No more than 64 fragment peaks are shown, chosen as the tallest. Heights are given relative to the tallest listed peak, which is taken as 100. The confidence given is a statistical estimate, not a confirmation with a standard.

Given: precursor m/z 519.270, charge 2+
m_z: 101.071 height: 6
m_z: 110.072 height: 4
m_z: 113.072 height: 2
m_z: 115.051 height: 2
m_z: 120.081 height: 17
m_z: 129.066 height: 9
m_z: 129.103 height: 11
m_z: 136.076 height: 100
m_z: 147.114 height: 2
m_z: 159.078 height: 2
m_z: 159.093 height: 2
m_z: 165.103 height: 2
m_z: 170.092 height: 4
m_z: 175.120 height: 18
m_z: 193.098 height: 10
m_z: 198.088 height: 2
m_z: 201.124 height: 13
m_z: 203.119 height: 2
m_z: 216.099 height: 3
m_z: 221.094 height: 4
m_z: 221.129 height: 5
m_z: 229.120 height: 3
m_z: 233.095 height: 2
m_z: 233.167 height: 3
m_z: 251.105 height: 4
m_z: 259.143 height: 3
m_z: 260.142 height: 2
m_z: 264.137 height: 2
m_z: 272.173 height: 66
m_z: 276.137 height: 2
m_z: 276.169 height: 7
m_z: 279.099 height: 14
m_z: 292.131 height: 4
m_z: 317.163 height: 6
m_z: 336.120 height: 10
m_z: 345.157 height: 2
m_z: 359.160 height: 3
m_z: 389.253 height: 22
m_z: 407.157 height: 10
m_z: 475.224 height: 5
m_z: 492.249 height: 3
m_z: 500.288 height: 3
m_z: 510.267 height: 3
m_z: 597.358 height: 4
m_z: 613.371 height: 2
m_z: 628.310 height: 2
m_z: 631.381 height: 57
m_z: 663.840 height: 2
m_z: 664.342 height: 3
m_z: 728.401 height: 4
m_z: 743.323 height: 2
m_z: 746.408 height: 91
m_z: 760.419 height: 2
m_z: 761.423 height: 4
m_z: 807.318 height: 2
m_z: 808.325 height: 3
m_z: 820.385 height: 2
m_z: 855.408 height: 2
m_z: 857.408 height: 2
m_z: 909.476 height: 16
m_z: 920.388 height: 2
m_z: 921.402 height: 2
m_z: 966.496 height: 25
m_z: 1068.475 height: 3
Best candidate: AGYDLELTR
Confidence: 0.99
Other possibilities: none found
Molecular formula: C45H72N12O16
Share of listed intensity explained: 70%
Bond coverage: 7 of 8
Measured neutral mass: 1036.525 Da
Ion assignments:
m_z: 101.071 height: 6 ann: a2
m_z: 110.072 height: 4 ann: n/a
m_z: 113.072 height: 2 ann: n/a
m_z: 115.051 height: 2 ann: n/a
m_z: 120.081 height: 17 ann: n/a
m_z: 129.066 height: 9 ann: b2
m_z: 129.103 height: 11 ann: n/a
m_z: 136.076 height: 100 ann: imm(Y)
m_z: 147.114 height: 2 ann: n/a
m_z: 159.078 height: 2 ann: n/a
m_z: 159.093 height: 2 ann: n/a
m_z: 165.103 height: 2 ann: n/a
m_z: 170.092 height: 4 ann: n/a
m_z: 175.120 height: 18 ann: y1
m_z: 193.098 height: 10 ann: int GY-CO
m_z: 198.088 height: 2 ann: n/a
m_z: 201.124 height: 13 ann: int DL-CO
m_z: 203.119 height: 2 ann: n/a
m_z: 216.099 height: 3 ann: n/a
m_z: 221.094 height: 4 ann: int GY
m_z: 221.129 height: 5 ann: n/a
m_z: 229.120 height: 3 ann: int DL
m_z: 233.095 height: 2 ann: n/a
m_z: 233.167 height: 3 ann: n/a
m_z: 251.105 height: 4 ann: int YD-CO
m_z: 259.143 height: 3 ann: y2-NH3
m_z: 260.142 height: 2 ann: n/a
m_z: 264.137 height: 2 ann: a3
m_z: 272.173 height: 66 ann: n/a
m_z: 276.137 height: 2 ann: n/a
m_z: 276.169 height: 7 ann: y2
m_z: 279.099 height: 14 ann: int YD
m_z: 292.131 height: 4 ann: b3
m_z: 317.163 height: 6 ann: n/a
m_z: 336.120 height: 10 ann: int GYD
m_z: 345.157 height: 2 ann: n/a
m_z: 359.160 height: 3 ann: n/a
m_z: 389.253 height: 22 ann: y3
m_z: 407.157 height: 10 ann: b4
m_z: 475.224 height: 5 ann: n/a
m_z: 492.249 height: 3 ann: n/a
m_z: 500.288 height: 3 ann: y4-H2O
m_z: 510.267 height: 3 ann: precursor-H2O++
m_z: 597.358 height: 4 ann: n/a
m_z: 613.371 height: 2 ann: y5-H2O
m_z: 628.310 height: 2 ann: n/a
m_z: 631.381 height: 57 ann: y5
m_z: 663.840 height: 2 ann: n/a
m_z: 664.342 height: 3 ann: n/a
m_z: 728.401 height: 4 ann: y6-H2O
m_z: 743.323 height: 2 ann: n/a
m_z: 746.408 height: 91 ann: y6
m_z: 760.419 height: 2 ann: n/a
m_z: 761.423 height: 4 ann: n/a
m_z: 807.318 height: 2 ann: n/a
m_z: 808.325 height: 3 ann: n/a
m_z: 820.385 height: 2 ann: n/a
m_z: 855.408 height: 2 ann: n/a
m_z: 857.408 height: 2 ann: n/a
m_z: 909.476 height: 16 ann: y7
m_z: 920.388 height: 2 ann: n/a
m_z: 921.402 height: 2 ann: n/a
m_z: 966.496 height: 25 ann: y8
m_z: 1068.475 height: 3 ann: n/a

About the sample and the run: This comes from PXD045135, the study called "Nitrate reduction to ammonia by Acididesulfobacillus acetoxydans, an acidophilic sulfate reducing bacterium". The sample analysed here came from Acididesulfobacillus acetoxydans. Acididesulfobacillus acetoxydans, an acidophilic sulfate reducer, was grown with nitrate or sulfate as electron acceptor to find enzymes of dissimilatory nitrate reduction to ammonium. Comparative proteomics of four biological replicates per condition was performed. Protease for the digest: trypsin. MS instrument: Orbitrap Exploris 480 | fragmentation: HCD.